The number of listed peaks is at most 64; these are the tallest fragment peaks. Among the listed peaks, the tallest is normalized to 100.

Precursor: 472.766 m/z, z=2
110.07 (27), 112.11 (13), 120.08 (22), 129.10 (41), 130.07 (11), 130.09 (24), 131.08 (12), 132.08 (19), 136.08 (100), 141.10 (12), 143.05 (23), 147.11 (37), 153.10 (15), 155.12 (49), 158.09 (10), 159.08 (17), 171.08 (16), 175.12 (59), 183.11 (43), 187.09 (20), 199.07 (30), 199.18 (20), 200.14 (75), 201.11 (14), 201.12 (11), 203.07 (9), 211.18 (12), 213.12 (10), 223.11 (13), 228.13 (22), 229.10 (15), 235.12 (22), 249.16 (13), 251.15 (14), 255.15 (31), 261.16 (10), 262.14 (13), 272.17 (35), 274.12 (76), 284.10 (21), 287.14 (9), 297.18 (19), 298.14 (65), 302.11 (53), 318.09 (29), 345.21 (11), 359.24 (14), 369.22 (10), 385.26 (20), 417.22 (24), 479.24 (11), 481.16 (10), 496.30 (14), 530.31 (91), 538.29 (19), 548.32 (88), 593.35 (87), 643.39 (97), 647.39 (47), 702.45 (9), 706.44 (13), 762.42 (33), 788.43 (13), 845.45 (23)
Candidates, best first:
  (+26)-VGDVYIPR (about even, 55%)
  other (about even, 45%)
What each peak is: Y immonium = 136.08 | a2 = 155.12 | y1-NH3 = 158.09 | y1 = 175.12 | b2 = 183.11 | y2-NH3 = 255.15 | y2 = 272.17 | b3 = 298.14 | y3 = 385.26 | y4-H2O = 530.31 | y4 = 548.32 | y5 = 647.39 | y6 = 762.42

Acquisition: Taxonomy: Homo sapiens. Recorded for this sample: strain: HEK293T; material: cells; treatment: bait: NME4. The digestion used trypsin. Fragmentation by HCD; spectra measured on Q Exactive HF.